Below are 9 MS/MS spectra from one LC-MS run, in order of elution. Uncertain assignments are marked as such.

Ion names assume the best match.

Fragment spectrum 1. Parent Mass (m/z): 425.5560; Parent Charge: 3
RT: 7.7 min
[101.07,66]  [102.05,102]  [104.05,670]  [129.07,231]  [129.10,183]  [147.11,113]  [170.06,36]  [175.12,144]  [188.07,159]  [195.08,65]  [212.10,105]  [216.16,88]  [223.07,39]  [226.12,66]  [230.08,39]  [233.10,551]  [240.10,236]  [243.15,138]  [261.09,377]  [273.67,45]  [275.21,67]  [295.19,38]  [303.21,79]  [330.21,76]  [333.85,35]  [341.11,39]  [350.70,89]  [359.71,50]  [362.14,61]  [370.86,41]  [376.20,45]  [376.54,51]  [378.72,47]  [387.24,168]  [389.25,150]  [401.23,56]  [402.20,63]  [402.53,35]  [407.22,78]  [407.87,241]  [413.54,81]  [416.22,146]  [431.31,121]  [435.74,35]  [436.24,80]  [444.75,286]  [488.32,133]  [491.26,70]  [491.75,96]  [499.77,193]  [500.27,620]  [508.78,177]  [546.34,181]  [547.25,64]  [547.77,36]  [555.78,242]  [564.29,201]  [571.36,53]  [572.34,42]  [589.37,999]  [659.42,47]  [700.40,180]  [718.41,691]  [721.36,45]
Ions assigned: Q immonium = 101.07, a1 = 102.05, y1 = 175.12, y3 2+ = 216.16, b2-H2O = 240.10, y4 2+ = 273.67, y2 = 303.21, y5 2+ = 330.21, y6-NH3 2+ = 378.72, y6 2+ = 387.24, y3 = 431.31, y7-H2O 2+ = 435.74, y7-NH3 2+ = 436.24, y7 2+ = 444.75, y8-H2O 2+ = 499.77, y8-NH3 2+ = 500.27, y8 2+ = 508.78, y4 = 546.34, y9-NH3 2+ = 564.29, y5 = 659.42
Peptide matches:
1. EQQDNLDKKR isolated at M+1 99%
Modified residues: none; Molecular formula: C51H88N18O20; Matched intensity: 31%; Bonds covered: 8 of 9; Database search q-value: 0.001; Neutral mass: 1273.646 Da (M+1 peak)

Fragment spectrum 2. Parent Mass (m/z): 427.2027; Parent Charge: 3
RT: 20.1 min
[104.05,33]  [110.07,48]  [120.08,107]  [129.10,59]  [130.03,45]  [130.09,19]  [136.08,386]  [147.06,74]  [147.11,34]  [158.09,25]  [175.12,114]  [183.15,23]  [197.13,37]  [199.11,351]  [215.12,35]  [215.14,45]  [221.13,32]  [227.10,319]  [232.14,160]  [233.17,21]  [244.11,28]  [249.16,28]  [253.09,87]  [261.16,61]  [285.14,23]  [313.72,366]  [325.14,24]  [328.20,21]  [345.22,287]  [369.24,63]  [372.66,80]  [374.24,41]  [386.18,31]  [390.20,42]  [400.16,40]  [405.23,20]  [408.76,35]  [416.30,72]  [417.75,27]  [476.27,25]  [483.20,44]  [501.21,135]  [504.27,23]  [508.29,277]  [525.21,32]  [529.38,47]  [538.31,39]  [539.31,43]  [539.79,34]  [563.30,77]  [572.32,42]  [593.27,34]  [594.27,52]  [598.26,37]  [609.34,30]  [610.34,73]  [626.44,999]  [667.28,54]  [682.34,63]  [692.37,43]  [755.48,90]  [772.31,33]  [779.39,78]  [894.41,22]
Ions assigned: H immonium = 110.07, F immonium = 120.08, Y immonium = 136.08, y1-NH3 = 158.09, y1 = 175.12, y2-NH3 = 215.12, a2 = 221.13, y2 = 232.14, y3-NH3 = 328.20, y3 = 345.22, b3 = 386.18, y6 2+ = 390.20, internal-FHD = 400.16, b4-H2O = 483.20, b4 = 501.21, y4 = 508.29, b5 = 598.26, y5 = 682.34, b6 = 772.31, y6 = 779.39, y7 = 894.41
Peptide matches:
1. TFHDPC[+71.0371]YLGR 90%
Neutral mass: 1278.586 Da

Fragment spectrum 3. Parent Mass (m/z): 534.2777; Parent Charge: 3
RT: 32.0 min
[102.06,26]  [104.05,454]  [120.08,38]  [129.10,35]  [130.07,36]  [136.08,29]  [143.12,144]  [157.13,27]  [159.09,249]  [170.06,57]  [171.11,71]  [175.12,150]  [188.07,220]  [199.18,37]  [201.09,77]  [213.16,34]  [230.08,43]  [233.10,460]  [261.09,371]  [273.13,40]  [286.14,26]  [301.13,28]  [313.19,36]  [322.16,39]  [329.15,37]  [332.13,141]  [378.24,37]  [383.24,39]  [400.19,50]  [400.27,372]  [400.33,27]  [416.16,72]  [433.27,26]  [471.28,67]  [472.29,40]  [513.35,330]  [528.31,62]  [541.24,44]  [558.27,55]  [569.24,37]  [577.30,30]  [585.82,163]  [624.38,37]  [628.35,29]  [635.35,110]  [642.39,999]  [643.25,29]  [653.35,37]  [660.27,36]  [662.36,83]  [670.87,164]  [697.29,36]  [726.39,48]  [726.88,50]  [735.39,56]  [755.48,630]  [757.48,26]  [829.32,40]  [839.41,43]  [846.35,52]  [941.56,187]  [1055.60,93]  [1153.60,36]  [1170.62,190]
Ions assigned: E immonium = 102.06, M immonium = 104.05, internal-AV-CO = 143.12, W immonium = 159.09, internal-AV = 171.11, y1 = 175.12, internal-EA = 201.09, internal-DN = 230.08, a2 = 233.10, b2 = 261.09, internal-NW-CO = 273.13, internal-AVD = 286.14, internal-NW = 301.13, y5-NH3 2+ = 313.19, internal-VDN = 329.15, b3 = 332.13, y6 2+ = 378.24, y3-NH3 = 383.24, y3 = 400.27, internal-DNW = 416.16, y7 2+ = 471.28, y4 = 513.35, y8 2+ = 528.31, y9-NH3 2+ = 577.30, y9 2+ = 585.82, y5-H2O = 624.38, y10 2+ = 635.35, y5 = 642.39, b6 = 660.27, y11-NH3 2+ = 662.36, y11 2+ = 670.87, y12-H2O 2+ = 726.39, y12-NH3 2+ = 726.88, y12 2+ = 735.39, y6 = 755.48, b7-NH3 = 829.32, b7 = 846.35, y7 = 941.56, y8 = 1055.60, y9-NH3 = 1153.60, y9 = 1170.62
Peptide matches:
1. MEAVDNWIELPKR 99%
Modified residues: none; Molecular formula: C71H113N19O21S; Matched intensity: 86%; Bonds covered: 11 of 12; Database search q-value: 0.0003; Neutral mass: 1599.811 Da

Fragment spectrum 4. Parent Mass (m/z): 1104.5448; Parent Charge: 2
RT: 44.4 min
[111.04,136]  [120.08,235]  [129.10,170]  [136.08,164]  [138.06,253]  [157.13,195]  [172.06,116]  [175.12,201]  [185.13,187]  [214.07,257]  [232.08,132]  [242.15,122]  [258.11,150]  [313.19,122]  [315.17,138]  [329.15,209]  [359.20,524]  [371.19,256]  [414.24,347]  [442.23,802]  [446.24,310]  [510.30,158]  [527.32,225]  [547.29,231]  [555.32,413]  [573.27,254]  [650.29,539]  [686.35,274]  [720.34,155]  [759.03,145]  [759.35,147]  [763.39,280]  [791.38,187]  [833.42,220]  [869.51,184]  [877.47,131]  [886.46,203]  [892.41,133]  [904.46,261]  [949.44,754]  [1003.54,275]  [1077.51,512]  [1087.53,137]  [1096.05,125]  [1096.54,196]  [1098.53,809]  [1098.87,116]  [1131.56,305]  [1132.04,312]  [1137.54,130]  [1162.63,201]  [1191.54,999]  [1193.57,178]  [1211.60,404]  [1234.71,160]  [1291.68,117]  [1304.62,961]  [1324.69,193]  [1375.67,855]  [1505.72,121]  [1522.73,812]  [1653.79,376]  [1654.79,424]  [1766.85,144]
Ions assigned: F immonium = 120.08, a2 = 157.13, y1 = 175.12, b2 = 185.13, internal-GAL = 242.15, internal-EGA = 258.11, y3 = 359.20, b4 = 371.19, a5 = 414.24, b5 = 442.23, y4 = 446.24, a6 = 527.32, y5 = 547.29, b6 = 555.32, y6 = 650.29, b7 = 686.35, y7 = 763.39, b8 = 833.42, b9-H2O = 886.46, y8 = 892.41, b9 = 904.46, y9 = 949.44, y10 = 1077.51, prec-NH3 2+ = 1096.05, prec-NH3 2+ 13C = 1096.54, y11 = 1191.54, y12 = 1304.62, y13 = 1375.67, y14-NH3 = 1505.72, y14 = 1522.73, y15 = 1653.79, y15 13C = 1654.79, y16 = 1766.85
Peptide matches:
1. AIEGALMFALNQGEICTSPSR 90%
Neutral mass: 2207.075 Da

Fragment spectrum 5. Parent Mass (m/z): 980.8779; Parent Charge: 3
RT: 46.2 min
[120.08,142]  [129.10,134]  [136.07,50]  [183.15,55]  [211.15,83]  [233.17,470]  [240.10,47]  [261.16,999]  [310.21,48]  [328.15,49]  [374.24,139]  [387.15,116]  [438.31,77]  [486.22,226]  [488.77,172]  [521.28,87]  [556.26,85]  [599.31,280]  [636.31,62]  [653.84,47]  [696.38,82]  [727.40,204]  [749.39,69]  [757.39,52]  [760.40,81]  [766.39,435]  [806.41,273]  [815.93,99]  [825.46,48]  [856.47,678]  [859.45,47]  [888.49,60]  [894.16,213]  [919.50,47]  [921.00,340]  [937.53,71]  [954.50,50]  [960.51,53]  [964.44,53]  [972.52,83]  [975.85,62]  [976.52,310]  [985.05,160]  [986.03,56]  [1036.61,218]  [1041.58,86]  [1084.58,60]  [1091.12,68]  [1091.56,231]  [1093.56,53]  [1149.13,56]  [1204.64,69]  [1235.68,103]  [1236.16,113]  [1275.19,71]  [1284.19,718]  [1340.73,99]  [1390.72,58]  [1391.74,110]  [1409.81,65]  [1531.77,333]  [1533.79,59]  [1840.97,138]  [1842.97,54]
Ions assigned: F immonium = 120.08, internal-LP-CO = 183.15, internal-LP = 211.15, a2 = 233.17, b2 = 261.16, internal-PIV = 310.21, internal-PET = 328.15, b3 = 374.24, internal-PSSD = 387.15, internal-VLKP = 438.31, internal-PSSDV = 486.22, y8 2+ = 488.77, y3 = 521.28, internal-PETLD = 556.26, internal-PSSDVL = 599.31, y4 = 636.31, y5 = 749.39, y13-H2O 2+ = 757.39, y13 2+ = 766.39, y6 = 806.41, y14 2+ = 815.93, b8 = 859.45, y7 = 919.50, y16 2+ = 921.00, b9 = 972.52, y8 = 976.52, y17 2+ = 985.05, y18 2+ = 1041.58, y19 2+ = 1091.12, y9 = 1091.56, y10 = 1204.64, y22 2+ = 1235.68, y23-H2O 2+ = 1275.19, y23 2+ = 1284.19, y24 2+ = 1340.73, y13 = 1531.77, y16 = 1840.97
Peptide matches:
1. FLLPSSDVLKPIVPETLDGLGLDW[Dioxidation]KR 90%
Modified residues: dioxidation on W24; Molecular formula: C136H218N32O40; Matched intensity: 71%; Bonds covered: 17 of 25; Neutral mass: 2939.612 Da

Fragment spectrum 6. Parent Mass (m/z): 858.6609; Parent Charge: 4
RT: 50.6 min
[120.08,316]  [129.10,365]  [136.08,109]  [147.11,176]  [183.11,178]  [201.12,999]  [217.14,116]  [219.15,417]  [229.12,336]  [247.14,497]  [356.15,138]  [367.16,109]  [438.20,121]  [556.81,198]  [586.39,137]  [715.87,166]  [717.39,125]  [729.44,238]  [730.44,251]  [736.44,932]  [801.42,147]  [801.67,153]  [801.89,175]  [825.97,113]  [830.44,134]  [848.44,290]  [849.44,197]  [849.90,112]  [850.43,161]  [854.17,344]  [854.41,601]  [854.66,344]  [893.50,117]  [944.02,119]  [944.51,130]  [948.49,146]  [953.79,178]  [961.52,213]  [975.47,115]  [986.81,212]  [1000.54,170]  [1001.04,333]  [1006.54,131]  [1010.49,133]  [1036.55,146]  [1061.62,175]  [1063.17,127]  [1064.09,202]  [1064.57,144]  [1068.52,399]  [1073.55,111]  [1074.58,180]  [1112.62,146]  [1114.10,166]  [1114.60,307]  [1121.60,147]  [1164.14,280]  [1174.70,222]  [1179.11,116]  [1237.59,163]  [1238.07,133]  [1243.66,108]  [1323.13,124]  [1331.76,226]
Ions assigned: y1-H2O = 129.10, Y immonium = 136.08, y1 = 147.11, a2 = 201.12, b2 = 229.12, y10 2+ = 556.81, y5 = 586.39, prec-H2O 4+ = 854.17, prec-NH3 4+ = 854.41, prec-NH3 4+ 13C = 854.66, y25 3+ = 953.79, y26 3+ = 986.81, y27 3+ = 1010.49, y18-NH3 2+ = 1036.55, y29 3+ = 1068.52, y10 = 1112.62, y21 2+ = 1237.59
Peptide matches:
1. EVSSAVSQAVSEMLTNYLEENPDDAKVIVQK + a calcium ion in place of two protons (+37.947 Da) (site open) 25%
Neutral mass: 3430.614 Da

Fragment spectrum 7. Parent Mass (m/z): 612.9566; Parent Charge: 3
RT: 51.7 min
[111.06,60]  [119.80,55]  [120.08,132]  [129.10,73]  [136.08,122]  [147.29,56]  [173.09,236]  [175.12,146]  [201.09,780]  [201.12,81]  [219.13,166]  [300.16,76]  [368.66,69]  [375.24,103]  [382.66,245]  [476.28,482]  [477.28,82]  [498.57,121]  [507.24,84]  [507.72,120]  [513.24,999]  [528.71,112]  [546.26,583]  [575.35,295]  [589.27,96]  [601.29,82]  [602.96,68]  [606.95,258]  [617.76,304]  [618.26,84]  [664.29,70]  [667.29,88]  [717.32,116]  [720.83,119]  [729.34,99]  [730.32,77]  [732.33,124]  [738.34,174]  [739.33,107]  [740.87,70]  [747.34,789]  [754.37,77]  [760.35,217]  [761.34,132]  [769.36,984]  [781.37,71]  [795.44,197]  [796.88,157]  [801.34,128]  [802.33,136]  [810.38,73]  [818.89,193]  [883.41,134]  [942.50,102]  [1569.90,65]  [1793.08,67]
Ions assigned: F immonium = 120.08, Y immonium = 136.08, a2 = 173.09, y1 = 175.12, b2 = 201.09, internal-LS = 201.12, b3 = 300.16, y3 = 375.24, y4 = 476.28, y13 3+ = 513.24, y14 3+ = 546.26, y5 = 575.35, prec-H2O 3+ = 606.95, y11 2+ = 664.29, y12 2+ = 720.83, y13-H2O 2+ = 760.35, y13 2+ = 769.36, y7 = 795.44, y14-NH3 2+ = 810.38, y14 2+ = 818.89, y15 2+ = 883.41, y8 = 942.50
Peptide matches:
1. AEVPLSEMFGYVTSLR, carrying a calcium ion in place of two protons (+37.947 Da) at an undetermined site 90%
Neutral mass: 1835.848 Da

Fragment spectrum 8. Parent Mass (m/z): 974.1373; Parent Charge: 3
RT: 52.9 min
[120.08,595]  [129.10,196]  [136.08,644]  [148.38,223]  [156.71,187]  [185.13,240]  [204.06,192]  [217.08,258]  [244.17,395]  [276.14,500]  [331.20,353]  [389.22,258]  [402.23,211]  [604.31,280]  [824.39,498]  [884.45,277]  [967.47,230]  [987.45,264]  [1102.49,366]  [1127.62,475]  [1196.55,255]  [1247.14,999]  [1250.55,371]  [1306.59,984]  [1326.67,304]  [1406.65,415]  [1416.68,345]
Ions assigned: F immonium = 120.08, y1-H2O = 129.10, Y immonium = 136.08, internal-SE = 217.08, y2 = 244.17, b2 = 276.14, y3 = 331.20, b3 = 389.22, y4 = 402.23, y6 = 604.31, y8 = 824.39, y9 = 987.45, y10 = 1102.49, y12 = 1306.59
Peptide matches:
1. FQIYNSLLSEYGVVGFDYGYAMASPK isolated at M+1 75%
2. FQIYN[Deamidated]SLLSEYGVVGFDYGYAMASPK 10%
The 1 Da shift has two readings: isotope or deamidation.
Neutral mass: 2919.390 Da (M+1 peak)

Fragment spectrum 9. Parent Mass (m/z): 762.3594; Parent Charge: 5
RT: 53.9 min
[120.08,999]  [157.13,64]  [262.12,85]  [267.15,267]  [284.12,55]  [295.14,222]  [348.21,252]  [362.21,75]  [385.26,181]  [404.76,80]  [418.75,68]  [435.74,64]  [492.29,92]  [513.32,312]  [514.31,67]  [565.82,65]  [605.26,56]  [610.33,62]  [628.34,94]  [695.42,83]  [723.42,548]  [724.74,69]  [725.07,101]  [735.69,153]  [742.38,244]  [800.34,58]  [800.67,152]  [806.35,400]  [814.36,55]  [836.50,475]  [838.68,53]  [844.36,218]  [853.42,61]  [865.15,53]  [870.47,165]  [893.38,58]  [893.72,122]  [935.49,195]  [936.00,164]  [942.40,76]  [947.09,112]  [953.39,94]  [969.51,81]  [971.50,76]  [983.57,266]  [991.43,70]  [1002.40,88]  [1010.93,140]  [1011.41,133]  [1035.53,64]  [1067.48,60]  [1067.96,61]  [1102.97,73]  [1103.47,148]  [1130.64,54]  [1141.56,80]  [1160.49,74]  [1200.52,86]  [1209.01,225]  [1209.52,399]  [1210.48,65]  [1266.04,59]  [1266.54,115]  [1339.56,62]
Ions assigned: F immonium = 120.08, a2 = 157.13, internal-FN = 262.12, internal-FF-CO = 267.15, internal-PDA = 284.12, internal-FF = 295.14, b7 2+ = 362.21, y3 = 385.26, b8 2+ = 418.75, b9 2+ = 492.29, y5 = 513.32, b10 2+ = 565.82, b6 = 610.33, y6 = 628.34, a7 = 695.42, b7 = 723.42, y7 = 742.38, y15 2+ = 814.36, b8 = 836.50, y8-NH3 = 853.42, y17 2+ = 953.39, y9 = 969.51, b9 = 983.57, y18-NH3 2+ = 1002.40, y20 2+ = 1102.97, y20 2+ 13C = 1103.47, b10 = 1130.64, y11 = 1141.56, y21 2+ = 1160.49, y22 2+ = 1209.01, y22 2+ 13C = 1209.52, y23 2+ = 1266.04, y23 2+ 13C = 1266.54, y24 2+ = 1339.56
Peptide matches:
1. ALGRDPLIFFFNPDALDYDSDFVGDVQNDGAPIR with a calcium ion in place of two protons (+37.947 Da); the site is not settled 90%
Neutral mass: 3806.761 Da

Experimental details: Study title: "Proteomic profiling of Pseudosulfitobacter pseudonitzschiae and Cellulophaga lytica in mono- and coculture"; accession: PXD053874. Species listed for the study: Cellulophaga lytica and Pseudosulfitobacter pseudonitzschiae. Proteolysis: trypsin. Mass spectrometer: Orbitrap Exploris 480. Fragmentation method: HCD.